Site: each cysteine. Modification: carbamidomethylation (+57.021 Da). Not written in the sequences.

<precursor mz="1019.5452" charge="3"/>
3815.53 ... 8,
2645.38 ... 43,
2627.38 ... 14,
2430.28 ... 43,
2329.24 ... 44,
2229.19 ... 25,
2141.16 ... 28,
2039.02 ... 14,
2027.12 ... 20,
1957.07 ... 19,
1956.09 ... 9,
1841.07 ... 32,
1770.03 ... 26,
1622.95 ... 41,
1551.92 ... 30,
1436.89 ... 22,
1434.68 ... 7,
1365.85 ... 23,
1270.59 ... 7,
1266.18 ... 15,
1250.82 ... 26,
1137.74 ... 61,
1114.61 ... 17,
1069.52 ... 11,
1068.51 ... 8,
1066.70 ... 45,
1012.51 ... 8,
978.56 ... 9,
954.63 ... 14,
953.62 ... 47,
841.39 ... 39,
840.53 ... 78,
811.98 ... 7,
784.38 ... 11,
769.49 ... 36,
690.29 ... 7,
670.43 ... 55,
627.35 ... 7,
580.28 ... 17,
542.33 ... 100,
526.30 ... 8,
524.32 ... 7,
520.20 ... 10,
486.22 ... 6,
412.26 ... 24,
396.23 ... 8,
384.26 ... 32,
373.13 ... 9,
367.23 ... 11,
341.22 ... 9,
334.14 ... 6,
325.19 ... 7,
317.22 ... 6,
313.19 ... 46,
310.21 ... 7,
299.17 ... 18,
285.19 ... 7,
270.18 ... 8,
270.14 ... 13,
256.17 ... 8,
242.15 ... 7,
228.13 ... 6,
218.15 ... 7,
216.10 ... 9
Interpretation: AALGVNTTTSNADAFADADIALLAVKPQVAK (confident, 99%)
Calculated mass: 3055.6190 Da; Error: -1.7 ppm; Intensity explained: 82%; Neutral mass: 3055.614 Da; Stretches of unproven order: A1-L3, P27-Q28, A30-K31
Explained peaks: NT internal = 216.10, y(2) = 218.15, QV internal = 228.13, ALG internal = 242.15, b(3) = 256.17, a(4) = 285.19, QVA internal = 299.17, b(4) = 313.19, y(3) = 317.22, PQV internal = 325.19, DAF internal = 334.14, ALGV internal = 341.22, ADAD internal = 373.13, a(5) = 384.26, PQVA internal = 396.23, b(5) = 412.26, b(6) = 526.30, y(5) = 542.33, b(7) = 627.35, y(6) = 670.43, y(7) = 769.49, y(16)²⁺ = 811.98, y(8) = 840.53, y(9) = 953.62, b(11)-H2O = 1012.51, y(10) = 1066.70, y(22)²⁺ = 1114.61, y(11) = 1137.74, y(12) = 1250.82, y(25)²⁺ = 1266.18, b(14)-NH3 = 1270.59, y(13) = 1365.85, b(15) = 1434.68, y(14) = 1436.89, y(15) = 1551.92, y(16) = 1622.95, y(17) = 1770.03, y(18) = 1841.07, y(19) = 1956.09, y(20) = 2027.12, y(21) = 2141.16, y(23) = 2329.24, y(24) = 2430.28, y(26)-H2O = 2627.38, y(26) = 2645.38

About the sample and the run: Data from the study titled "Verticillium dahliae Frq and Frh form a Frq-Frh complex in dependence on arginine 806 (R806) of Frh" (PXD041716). The analysed material came from Verticillium dahliae JR2. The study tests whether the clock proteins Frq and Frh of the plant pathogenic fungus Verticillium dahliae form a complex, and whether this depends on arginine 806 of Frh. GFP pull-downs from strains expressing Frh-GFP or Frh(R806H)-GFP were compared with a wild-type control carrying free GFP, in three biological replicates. The sample: strain: JR2; material: mycelium; medium: simulated xylem medium; time: 2 days; extract: GFP pull-down eluate. Digestion: trypsin. Which instrument? Q Exactive HF. Multiply charged fragments may be listed at their singly charged m/z, since the data were charge-deconvoluted.